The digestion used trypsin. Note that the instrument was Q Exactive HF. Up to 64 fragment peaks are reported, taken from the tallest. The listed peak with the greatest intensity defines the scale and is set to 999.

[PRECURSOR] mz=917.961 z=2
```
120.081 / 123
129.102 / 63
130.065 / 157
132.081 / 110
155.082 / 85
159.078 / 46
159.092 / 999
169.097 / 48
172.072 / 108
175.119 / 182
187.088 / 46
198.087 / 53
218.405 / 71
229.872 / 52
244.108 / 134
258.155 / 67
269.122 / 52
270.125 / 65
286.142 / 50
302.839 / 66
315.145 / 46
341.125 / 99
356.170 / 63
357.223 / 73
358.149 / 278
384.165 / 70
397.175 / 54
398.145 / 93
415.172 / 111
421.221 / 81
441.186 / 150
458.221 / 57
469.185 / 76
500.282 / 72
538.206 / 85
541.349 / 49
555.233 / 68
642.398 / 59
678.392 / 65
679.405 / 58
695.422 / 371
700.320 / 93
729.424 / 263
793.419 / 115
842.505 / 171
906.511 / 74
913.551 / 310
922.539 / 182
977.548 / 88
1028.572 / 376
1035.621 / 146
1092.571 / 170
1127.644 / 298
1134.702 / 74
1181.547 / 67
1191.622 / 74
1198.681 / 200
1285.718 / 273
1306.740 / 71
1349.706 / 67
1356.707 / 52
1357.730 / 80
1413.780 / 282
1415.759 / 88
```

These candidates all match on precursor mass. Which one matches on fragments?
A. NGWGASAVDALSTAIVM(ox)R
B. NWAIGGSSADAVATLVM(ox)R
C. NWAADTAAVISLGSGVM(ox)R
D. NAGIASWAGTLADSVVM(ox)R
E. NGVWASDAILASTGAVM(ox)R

NGWGASAVDALSTAIVM(ox)R, listed as A.

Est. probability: 95%
Peak assignments: 159.092 (Imm-W), 1028.572 (y(10)-CH4SO), 913.551 (y(9)-CH4SO), 1127.644 (y(11)-CH4SO), 358.149 (b(3)), 1285.718 (y(13)-CH4SO), 729.424 (y(7)-CH4SO), 1198.681 (y(12)-CH4SO), 175.119 (y(1)), 842.505 (y(8)-CH4SO), 1092.571 (y(10)), 793.419 (y(7)), 415.172 (b(4)), 172.072 (b(2)), 341.125 (b(3)-NH3), 398.145 (b(4)-NH3), 977.548 (y(9)), 421.221 (y(3)), 469.185 (b(5)-NH3), 906.511 (y(8)), 1191.622 (y(11)), 357.223 (y(3)-CH4SO), 555.233 (b(6)-H2O), 258.155 (y(2)-CH4SO), 1349.706 (y(13)), 286.142 (int(AVD)), 541.349 (y(5)-CH4SO), 315.145 (int(WGA))